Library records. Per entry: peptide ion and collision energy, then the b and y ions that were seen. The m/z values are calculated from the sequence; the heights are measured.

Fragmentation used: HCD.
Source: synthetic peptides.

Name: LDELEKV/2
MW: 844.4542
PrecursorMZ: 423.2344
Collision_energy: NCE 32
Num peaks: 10
118.086 17 y_1
229.118 61 b_2
246.181 100 y_2
358.161 56 b_3
375.224 32 y_3
471.245 2 b_4
488.308 27 y_4
617.350 41 y_5
728.383 3 b_6
732.377 86 y_6

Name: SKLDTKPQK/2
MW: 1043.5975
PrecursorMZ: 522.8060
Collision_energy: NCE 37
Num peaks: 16
147.113 14 y_1
216.134 42 b_2
275.171 5 y_2
301.187 1 y_5^2
329.218 14 b_3
372.224 100 y_3
415.243 3 y_7^2
444.245 7 b_4
479.290 9 y_8^2
500.319 7 y_4
545.293 3 b_5
601.367 23 y_5
673.388 4 b_6
716.394 29 y_6
829.478 45 y_7
898.499 2 b_8

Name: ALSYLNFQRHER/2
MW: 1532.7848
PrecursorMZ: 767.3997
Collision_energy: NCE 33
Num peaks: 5
175.119 100 y_1
185.128 40 b_2
272.160 40 b_3
441.220 40 y_3
1359.680 60 b_11

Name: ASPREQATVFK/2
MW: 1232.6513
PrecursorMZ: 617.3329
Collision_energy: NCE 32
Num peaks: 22
147.113 60 y_1
159.076 7 b_2
294.181 100 y_2
335.169 1 b_6^2
370.688 2 b_7^2
393.250 12 y_3
421.212 12 b_8^2
470.746 4 b_9^2
494.297 4 y_4
538.298 17 y_9^2
541.273 3 b_5
544.280 1 b_10^2
565.334 3 y_5
581.814 5 y_10^2
669.331 8 b_6
693.393 2 y_6
740.369 11 b_7
822.436 3 y_7
841.416 45 b_8
940.485 95 b_9
1075.589 5 y_9
1087.553 39 b_10

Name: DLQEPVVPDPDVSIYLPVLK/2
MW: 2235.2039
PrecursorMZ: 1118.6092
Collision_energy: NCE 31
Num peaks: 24
147.113 3 y_1
229.118 23 b_2
260.197 8 y_2
357.177 42 b_3
456.318 50 y_4
486.219 46 b_4
569.402 14 y_5
583.272 7 b_5
622.368 7 y_11^2
682.341 16 b_6
728.408 7 y_13^2
732.465 17 y_6
777.943 6 y_14^2
781.409 20 b_7
845.549 4 y_7
876.003 5 y_16^2
932.582 12 y_8
1031.650 8 y_9
1243.730 43 y_11
1358.757 4 y_12
1455.809 100 y_13
1554.878 10 y_14
1653.946 2 y_15
1750.999 15 y_16

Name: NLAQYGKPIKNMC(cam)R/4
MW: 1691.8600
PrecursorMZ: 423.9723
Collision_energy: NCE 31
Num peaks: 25
175.119 16 y_1
228.134 10 b_2
233.599 1 y_3^2
299.171 1 b_3
306.826 22 y_7^3
335.150 14 y_2
349.525 1 y_8^3
354.668 12 y_5^2
368.532 2 y_9^3
411.210 15 y_6^2
422.886 9 y_10^3
459.736 100 y_7^2
465.573 5 y_11^3
466.190 21 y_3
489.252 9 y_12^3
523.784 10 y_8^2
552.294 30 y_9^2
580.233 48 y_4
633.826 75 y_10^2
697.855 5 y_11^2
708.328 31 y_5
733.374 7 y_12^2
821.412 7 y_6
918.465 44 y_7
1103.581 1 y_9

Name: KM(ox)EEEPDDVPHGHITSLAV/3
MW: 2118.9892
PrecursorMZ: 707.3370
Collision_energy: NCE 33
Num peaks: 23
118.086 70 y_1
189.123 100 y_2
276.138 16 b_2
302.207 4 y_3
389.239 2 y_4
405.180 7 b_3
438.176 2 b_7^2
495.690 12 b_8^2
534.223 12 b_4
545.224 4 b_9^2
663.265 48 b_5
690.790 8 b_12^2
729.373 3 y_14^2
759.320 93 b_13^2
760.318 34 b_6
815.862 24 b_14^2
866.386 9 b_15^2
875.345 13 b_7
909.902 24 b_16^2
966.444 8 b_17^2
990.372 46 b_8
1031.563 7 y_10
1089.440 23 b_9